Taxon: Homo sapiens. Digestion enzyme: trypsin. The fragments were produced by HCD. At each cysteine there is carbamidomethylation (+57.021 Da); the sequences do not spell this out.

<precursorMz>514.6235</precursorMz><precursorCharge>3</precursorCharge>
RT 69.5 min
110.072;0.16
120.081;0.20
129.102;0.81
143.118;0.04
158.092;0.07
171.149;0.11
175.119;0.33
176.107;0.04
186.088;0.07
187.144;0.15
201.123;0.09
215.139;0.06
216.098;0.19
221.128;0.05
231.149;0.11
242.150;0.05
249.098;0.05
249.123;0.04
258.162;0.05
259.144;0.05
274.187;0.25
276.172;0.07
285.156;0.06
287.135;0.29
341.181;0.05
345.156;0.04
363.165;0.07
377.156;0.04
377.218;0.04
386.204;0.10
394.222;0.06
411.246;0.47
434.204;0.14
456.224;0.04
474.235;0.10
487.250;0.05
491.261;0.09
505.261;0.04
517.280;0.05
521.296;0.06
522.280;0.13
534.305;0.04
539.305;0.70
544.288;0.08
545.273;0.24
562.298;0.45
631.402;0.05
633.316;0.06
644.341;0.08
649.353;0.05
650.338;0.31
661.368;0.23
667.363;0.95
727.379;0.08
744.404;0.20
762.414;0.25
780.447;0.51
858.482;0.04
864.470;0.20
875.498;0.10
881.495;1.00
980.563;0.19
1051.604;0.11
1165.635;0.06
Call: KFTNAVTLQQHVR
Assignment confidence: very strong
Bond coverage: 11 of 12
From protein: Sal-like protein 2 (SALL2, Q9Y467)
Location: 699-711
Taxon: Homo sapiens
Peak annotations: {"175.119": "y1", "274.187": "y2", "411.246": "y3", "539.305": "y4", "667.363": "y5", "780.447": "y6", "881.495": "y7", "980.563": "y8", "1051.604": "y9", "1165.635": "y10", "276.172": "b2", "377.218": "b3", "491.261": "b4", "562.298": "b5", "661.368": "b6", "762.414": "b7", "875.498": "b8", "158.092": "y1-NH3", "394.222": "y3-NH3", "521.296": "y4-H2O", "522.280": "y4-NH3", "650.338": "y5-NH3", "864.470": "y7-NH3", "258.162": "b2-H2O", "259.144": "b2-NH3", "474.235": "b4-NH3", "544.288": "b5-H2O", "545.273": "b5-NH3", "644.341": "b6-NH3", "744.404": "b7-H2O", "534.305": "a5", "186.088": "NA internal", "187.144": "TL-CO internal", "201.123": "VT internal", "215.139": "TL internal", "216.098": "TN internal", "221.128": "FT-CO internal", "242.150": "LQ internal", "249.123": "FT internal", "285.156": "NAV internal", "287.135": "TNA internal", "345.156": "FTN-H2O internal", "363.165": "FTN internal", "386.204": "TNAV internal", "434.204": "FTNA internal", "110.072": "imm H", "120.081": "imm F"}